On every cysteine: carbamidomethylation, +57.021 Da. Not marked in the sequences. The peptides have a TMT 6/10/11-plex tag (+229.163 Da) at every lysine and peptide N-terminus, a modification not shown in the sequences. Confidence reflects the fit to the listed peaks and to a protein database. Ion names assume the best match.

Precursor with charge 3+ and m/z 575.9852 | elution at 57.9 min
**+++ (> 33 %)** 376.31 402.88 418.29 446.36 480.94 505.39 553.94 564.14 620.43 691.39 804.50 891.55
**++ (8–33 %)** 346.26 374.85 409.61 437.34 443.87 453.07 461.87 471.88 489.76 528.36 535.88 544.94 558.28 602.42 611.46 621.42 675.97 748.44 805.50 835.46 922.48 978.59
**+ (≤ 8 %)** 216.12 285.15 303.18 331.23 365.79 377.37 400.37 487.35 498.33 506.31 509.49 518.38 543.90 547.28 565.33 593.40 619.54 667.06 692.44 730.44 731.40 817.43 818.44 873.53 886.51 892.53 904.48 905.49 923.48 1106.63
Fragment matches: 346.26 is b4^2, 374.85 is y4^2, 376.31 is y1, 377.37 is y1 isotope, 400.37 is b2, 402.88 is b5^2, 418.29 is y5^2, 437.34 is b6-H2O^2, 446.36 is b6^2, 461.87 is y6^2, 480.94 is b7-H2O^2, 487.35 is y2-H2O, 489.76 is b7^2, 505.39 is y2, 506.31 is y2 isotope, 518.38 is y7^2, 528.36 is b3, 544.94 is b8-H2O^2, 553.94 is b8^2, 602.42 is y3-H2O or b9-H2O^2, 611.46 is b9^2, 620.43 is y3, 621.42 is y3 isotope, 667.06 is b10-H2O^2, 675.97 is b10^2, 691.39 is b4, 692.44 is b4 isotope, 730.44 is y4-H2O, 731.40 is y4-NH3, 748.44 is y4, 804.50 is b5, 805.50 is b5 isotope, 817.43 is y5-H2O, 818.44 is y5-NH3, 835.46 is y5, 873.53 is b6-H2O, 891.55 is b6, 892.53 is b6 isotope, 904.48 is y6-H2O, 905.49 is y6-NH3, 922.48 is y6, 923.48 is y6 isotope, 978.59 is b7, 1106.63 is b8
Putative IDs:
1. AVQYLSSQDEK [99%]
PTMs: only the fixed ones
Molecular formula: C70[13C]8H126N16[15N]2O25
Calculated mass: 1724.9351 Da
Bonds covered: 9 of 10
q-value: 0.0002
Organism: Homo sapiens
Precursor neutral mass: 1724.934 Da
Stretches of unproven order: A1-V2

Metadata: In terms of species, the sample is from Homo sapiens. Recorded for this sample: fraction: 2. Proteins were subjected to digestion with trypsin. Spectra were recorded on Orbitrap Fusion Lumos using CID fragmentation. Low-resolution MS/MS; allow 0.5 m/z on fragment masses.